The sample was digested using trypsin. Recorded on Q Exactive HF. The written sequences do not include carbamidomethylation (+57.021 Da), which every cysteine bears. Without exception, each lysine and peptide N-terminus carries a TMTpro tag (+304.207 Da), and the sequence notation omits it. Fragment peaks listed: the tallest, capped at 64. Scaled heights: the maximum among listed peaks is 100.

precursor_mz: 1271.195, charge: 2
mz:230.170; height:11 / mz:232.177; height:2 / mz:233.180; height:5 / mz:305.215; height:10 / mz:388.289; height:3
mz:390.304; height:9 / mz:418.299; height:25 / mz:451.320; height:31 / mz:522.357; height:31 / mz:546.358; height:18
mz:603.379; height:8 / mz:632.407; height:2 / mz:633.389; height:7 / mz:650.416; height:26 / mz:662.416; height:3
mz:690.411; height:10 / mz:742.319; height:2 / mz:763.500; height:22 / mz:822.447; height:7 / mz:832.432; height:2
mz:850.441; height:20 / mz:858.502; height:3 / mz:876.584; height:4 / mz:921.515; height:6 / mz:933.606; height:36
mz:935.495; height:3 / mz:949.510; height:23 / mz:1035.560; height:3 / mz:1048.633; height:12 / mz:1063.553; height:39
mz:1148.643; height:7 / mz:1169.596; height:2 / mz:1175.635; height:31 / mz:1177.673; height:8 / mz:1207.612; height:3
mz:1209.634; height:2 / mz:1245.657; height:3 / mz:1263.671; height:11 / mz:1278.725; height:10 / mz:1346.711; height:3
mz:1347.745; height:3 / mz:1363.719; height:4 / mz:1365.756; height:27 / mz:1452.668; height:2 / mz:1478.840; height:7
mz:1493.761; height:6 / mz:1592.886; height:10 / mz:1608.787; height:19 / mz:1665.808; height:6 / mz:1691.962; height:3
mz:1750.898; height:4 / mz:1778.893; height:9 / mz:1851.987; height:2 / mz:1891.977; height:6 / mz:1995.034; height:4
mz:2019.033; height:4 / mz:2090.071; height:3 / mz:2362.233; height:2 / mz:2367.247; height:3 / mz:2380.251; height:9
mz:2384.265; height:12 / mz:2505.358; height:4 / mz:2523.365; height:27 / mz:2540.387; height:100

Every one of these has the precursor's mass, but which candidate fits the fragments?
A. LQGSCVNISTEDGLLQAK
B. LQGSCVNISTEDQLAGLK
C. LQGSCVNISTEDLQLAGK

A - LQGSCVNISTEDGLLQAK.

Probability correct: 99%
Ion assignments:
ion	m/z
y1	451.320
y2	522.357
y3	650.416
y4	763.500
y5	876.584
y6	933.606
y7	1048.633
y8	1177.673
y9	1278.725
y10	1365.756
y11	1478.840
y12	1592.886
y13	1691.962
y14	1851.987
b1	418.299
b2	546.358
b3	603.379
b4	690.411
b5	850.441
b6	949.510
b7	1063.553
b9	1263.671
b11	1493.761
b12	1608.787
b13	1665.808
b14	1778.893
b15	1891.977
y3-18	632.407
y3-17	633.389
y10-18	1347.745
b5-18	832.432
b9-18	1245.657
b10-18	1346.711
a1	390.304
a4	662.416
a5	822.447
a6	921.515
a7	1035.560
a14	1750.898
tag ion	305.215